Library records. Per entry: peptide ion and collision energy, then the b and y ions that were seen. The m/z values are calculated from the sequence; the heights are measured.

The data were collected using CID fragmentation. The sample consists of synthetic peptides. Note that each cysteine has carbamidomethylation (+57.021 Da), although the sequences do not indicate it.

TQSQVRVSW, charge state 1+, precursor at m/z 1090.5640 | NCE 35
(317.146 2) (b3)
(391.198 3) (y3)
(445.204 12) (b4)
(544.273 11) (b5)
(547.299 19) (y4)
(646.367 15) (y5)
(700.374 100) (b6)
(774.426 14) (y6)
(799.442 22) (b7)
(861.458 22) (y7)
(886.474 58) (b8)
(989.516 17) (y8)

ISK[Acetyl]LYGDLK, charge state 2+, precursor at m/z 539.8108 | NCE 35
(201.123 11) (b2)
(242.660 2) (b4^2)
(260.197 23) (y2)
(298.158 2) (y5^2)
(352.703 54) (b6^2)
(354.700 4) (y6^2)
(371.229 34) (b3)
(375.224 12) (y3)
(410.216 13) (b7^2)
(432.245 55) (y4)
(439.753 71) (y7^2)
(466.758 9) (b8^2)
(483.269 52) (y8^2)
(484.313 36) (b4)
(595.309 100) (y5)
(647.376 17) (b5)
(704.398 6) (b6)
(708.393 85) (y6)
(819.425 24) (b7)
(878.498 56) (y7)
(932.509 16) (b8)
(965.530 42) (y8)

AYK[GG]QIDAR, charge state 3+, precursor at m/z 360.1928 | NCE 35
(175.119 13) (y1)
(181.095 3) (y3^2)
(235.108 27) (b2)
(237.637 11) (y4^2)
(239.126 8) (b3^2)
(246.156 100) (y2)
(301.666 8) (y5^2)
(303.156 37) (b4^2)
(361.183 6) (y3)
(417.211 25) (b6^2)
(422.735 66) (y6^2)
(452.730 3) (b7^2)
(474.267 52) (y4)
(477.246 7) (b3)
(504.267 11) (y7^2)
(602.326 3) (y5)
(605.304 24) (b4)

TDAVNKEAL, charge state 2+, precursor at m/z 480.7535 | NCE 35
(203.139 22) (y2)
(217.082 43) (b2)
(230.642 9) (y4^2)
(288.119 39) (b3)
(372.716 13) (y7^2)
(379.688 4) (b7^2)
(387.187 43) (b4)
(415.206 74) (b8^2)
(460.277 35) (y4)
(501.230 9) (b5)
(574.320 87) (y5)
(629.325 9) (b6)
(673.388 43) (y6)
(744.425 74) (y7)
(758.368 39) (b7)
(829.405 100) (b8)

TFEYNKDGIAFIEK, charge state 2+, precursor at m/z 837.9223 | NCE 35
(249.123 10) (b2)
(276.155 15) (y2)
(378.166 21) (b3)
(389.239 31) (y3)
(510.790 3) (y9^2)
(536.308 39) (y4)
(541.229 10) (b4)
(567.811 7) (y10^2)
(570.272 3) (b10^2)
(607.345 53) (y5)
(643.806 3) (b11^2)
(649.343 48) (y11^2)
(655.272 11) (b5)
(700.348 4) (b12^2)
(713.864 85) (y12^2)
(720.429 8) (y6)
(764.870 2) (b13^2)
(777.451 100) (y7)
(783.367 12) (b6)
(787.398 25) (y13^2)
(892.477 91) (y8)
(898.394 54) (b7)
(955.416 5) (b8)
(1020.572 48) (y9)
(1068.500 28) (b9)
(1134.615 53) (y10)
(1139.537 25) (b10)
(1286.605 26) (b11)
(1297.679 42) (y11)
(1399.689 28) (b12)
(1426.721 19) (y12)
(1528.732 14) (b13)

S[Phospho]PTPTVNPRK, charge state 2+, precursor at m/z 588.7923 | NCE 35
(265.058 5) (b2)
(366.106 5) (b3)
(400.267 7) (y3)
(406.243 23) (y7^2)
(456.767 66) (y8^2)
(505.293 100) (y9^2)
(514.310 9) (y4)
(515.740 3) (b9^2)
(613.378 2) (y5)
(714.426 2) (y6)
(777.318 3) (b7)
(811.478 30) (y7)
(1030.472 1) (b9)

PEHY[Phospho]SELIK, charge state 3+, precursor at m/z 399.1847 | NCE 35
(147.113 38) (y1)
(182.584 35) (b3^2)
(187.144 2) (y3^2)
(227.103 4) (b2)
(260.197 16) (y2)
(295.181 5) (y5^2)
(304.099 28) (b4^2)
(347.615 32) (b5^2)
(364.162 31) (b3)
(373.281 38) (y3)
(412.137 39) (b6^2)
(416.696 3) (y6^2)
(468.679 100) (b7^2)
(485.226 14) (y7^2)
(502.324 28) (y4)
(525.221 9) (b8^2)
(549.747 10) (y8^2)
(589.356 30) (y5)
(607.191 6) (b4)
(694.223 2) (b5)
(823.266 24) (b6)
(832.385 17) (y6)
(936.350 62) (b7)

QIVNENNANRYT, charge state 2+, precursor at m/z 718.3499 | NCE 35
(242.150 14) (b2)
(283.129 6) (y2)
(341.218 9) (b3)
(439.230 12) (y3)
(455.261 4) (b4)
(548.244 2) (y9^2)
(553.273 17) (y4)
(577.289 32) (b10^2)
(584.304 10) (b5)
(597.779 7) (y10^2)
(624.310 16) (y5)
(654.321 3) (y11^2)
(658.821 100) (b11^2)
(698.347 7) (b6)
(738.353 12) (y6)
(812.390 4) (b7)
(852.396 19) (y7)
(883.427 5) (b8)
(981.438 13) (y8)
(997.470 3) (b9)
(1095.481 37) (y9)
(1153.571 14) (b10)
(1194.550 39) (y10)

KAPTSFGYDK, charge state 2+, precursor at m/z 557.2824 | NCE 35
(200.139 7) (b2)
(262.140 2) (y2)
(398.240 1) (b4)
(457.716 47) (y8^2)
(482.225 4) (y4)
(484.230 3) (b9^2)
(485.272 2) (b5)
(493.235 10) (y9^2)
(629.293 3) (y5)
(632.340 2) (b6)
(716.325 6) (y6)
(817.373 4) (y7)
(852.425 2) (b8)
(914.425 100) (y8)
(967.452 8) (b9)
(985.463 39) (y9)

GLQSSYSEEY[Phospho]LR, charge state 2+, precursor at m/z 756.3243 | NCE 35
(288.203 8) (y2)
(299.171 11) (b3)
(386.203 10) (b4)
(438.679 6) (y6^2)
(473.235 10) (b5)
(520.210 2) (y7^2)
(531.233 25) (y3)
(563.726 1) (y8^2)
(607.242 1) (y9^2)
(636.299 21) (b6)
(660.275 24) (y4)
(671.272 58) (y10^2)
(723.331 11) (b7)
(727.814 5) (y11^2)
(789.318 13) (y5)
(852.373 8) (b8)
(876.350 100) (y6)
(981.416 11) (b9)
(1039.413 69) (y7)
(1126.445 32) (y8)
(1213.477 53) (y9)
(1224.446 10) (b10)
(1337.530 6) (b11)

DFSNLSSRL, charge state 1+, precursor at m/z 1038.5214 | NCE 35
(462.267 1) (y4)
(575.351 2) (y5)
(577.262 3) (b5)
(664.294 1) (b6)
(689.394 1) (y6)
(776.426 3) (y7)
(907.427 15) (b8)
(923.495 100) (y8)

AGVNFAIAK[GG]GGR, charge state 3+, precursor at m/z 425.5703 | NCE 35
(129.066 3) (b2)
(175.119 3) (y1)
(228.134 8) (b3)
(232.140 5) (y2)
(266.154 28) (y4^2)
(289.162 43) (y3)
(301.672 73) (y5^2)
(342.177 6) (b4)
(358.214 37) (y6^2)
(393.733 30) (y7^2)
(467.267 25) (y8^2)
(489.246 7) (b5)
(493.775 9) (b9^2)
(522.285 1) (b10^2)
(524.288 100) (y9^2)
(531.300 25) (y4)
(550.796 5) (b11^2)
(560.283 19) (b6)
(573.823 78) (y10^2)
(602.337 88) (y5)
(673.367 16) (b7)
(715.421 7) (y6)
(744.404 5) (b8)
(786.458 4) (y7)

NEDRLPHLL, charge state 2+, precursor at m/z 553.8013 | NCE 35
(244.093 2) (b2)
(245.186 6) (y2)
(359.120 2) (b3)
(374.745 4) (y6^2)
(382.245 3) (y3)
(432.259 96) (y7^2)
(479.298 19) (y4)
(488.254 100) (b8^2)
(496.780 19) (y8^2)
(515.221 4) (b4)
(592.382 1) (y5)
(628.305 16) (b5)
(725.358 4) (b6)
(748.483 5) (y6)
(862.417 15) (b7)
(863.510 9) (y7)
(975.501 1) (b8)

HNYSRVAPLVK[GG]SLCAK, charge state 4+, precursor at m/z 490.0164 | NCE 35
(147.113 2) (y1)
(218.150 3) (y2)
(246.136 1) (y4^2)
(252.109 2) (b2)
(274.150 2) (y6^3)
(289.652 1) (y5^2)
(329.656 3) (b5^2)
(344.867 1) (y8^3)
(378.181 10) (y3)
(379.191 3) (b6^2)
(379.877 1) (b10^3)
(400.897 1) (y10^3)
(410.721 37) (y6^2)
(415.172 9) (b3)
(433.920 3) (y11^3)
(460.255 35) (y7^2)
(463.236 11) (b8^2)
(502.204 3) (b4)
(514.964 2) (y13^3)
(516.797 2) (y8^2)
(519.778 74) (b9^2)
(527.295 4) (b13^3)
(565.324 3) (y9^2)
(569.312 59) (b10^2)
(578.297 100) (y5)
(580.638 8) (b14^3)
(600.842 2) (y10^2)
(604.318 8) (b15^3)
(607.333 7) (y15^3)
(650.376 2) (y11^2)
(658.306 1) (b5)
(690.381 4) (b11^2)
(733.897 2) (b12^2)
(820.435 8) (y6)
(828.411 3) (b7)
(1038.548 1) (b9)